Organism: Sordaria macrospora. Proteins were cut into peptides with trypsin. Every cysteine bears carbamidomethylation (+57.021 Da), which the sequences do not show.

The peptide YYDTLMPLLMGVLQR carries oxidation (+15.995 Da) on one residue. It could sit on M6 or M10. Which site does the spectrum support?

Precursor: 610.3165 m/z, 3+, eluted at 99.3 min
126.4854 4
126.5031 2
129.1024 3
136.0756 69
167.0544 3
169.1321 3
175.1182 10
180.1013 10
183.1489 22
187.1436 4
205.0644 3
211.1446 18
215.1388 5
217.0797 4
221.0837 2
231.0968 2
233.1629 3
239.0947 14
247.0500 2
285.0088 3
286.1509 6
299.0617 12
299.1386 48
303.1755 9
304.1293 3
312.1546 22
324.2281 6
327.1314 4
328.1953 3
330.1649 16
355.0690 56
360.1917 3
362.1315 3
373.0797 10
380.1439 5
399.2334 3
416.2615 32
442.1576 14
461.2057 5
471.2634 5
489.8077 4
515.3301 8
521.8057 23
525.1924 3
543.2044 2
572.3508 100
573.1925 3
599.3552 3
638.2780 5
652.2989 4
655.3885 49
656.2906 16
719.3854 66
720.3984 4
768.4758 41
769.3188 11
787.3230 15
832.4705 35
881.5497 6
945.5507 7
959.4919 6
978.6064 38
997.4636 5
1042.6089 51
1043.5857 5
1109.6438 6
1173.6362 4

Fits M10, not M6: y6 at 719.3854, y7 at 832.4705 and y9 at 1042.6089. M10 is the modified position, so the peptide reads YYDTLMPLLM[Oxidation]GVLQR.

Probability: 99%
Ions assigned: 175.12 (y1), 303.18 (y2), 416.26 (y3), 515.33 (y4), 572.35 (y5), 719.39 (y6), 360.19 (y6^2+), 832.47 (y7), 945.55 (y8), 1042.61 (y9), 521.81 (y9^2+), 1173.64 (y10), 327.13 (b2), 442.16 (b3), 543.20 (b4), 656.29 (b5), 787.32 (b6), 997.46 (b8), 286.15 (y2-NH3), 399.23 (y3-NH3), 655.39 (y6-CH4SO), 328.20 (y6-CH4SO^2+), 881.55 (y8-CH4SO), 978.61 (y9-CH4SO), 489.81 (y9-CH4SO^2+), 1109.64 (y10-CH4SO), 525.19 (b4-H2O), 638.28 (b5-H2O), 769.32 (b6-H2O), 299.14 (a2), 183.15 (PL-CO internal), 187.14 (TL-CO internal), 205.06 (M[Oxidation]G internal), 211.14 (PL internal), 215.14 (TL internal), 217.08 (DT internal), 304.13 (M[Oxidation]GV internal), 312.15 (DTL-H2O internal), 324.23 (PLL internal), 330.16 (DTL internal), 362.13 (YDT-H2O internal), 380.14 (YDT internal), 461.21 (DTLM internal), 471.26 (PLLM[Oxidation] internal), 136.08 (immonium Y)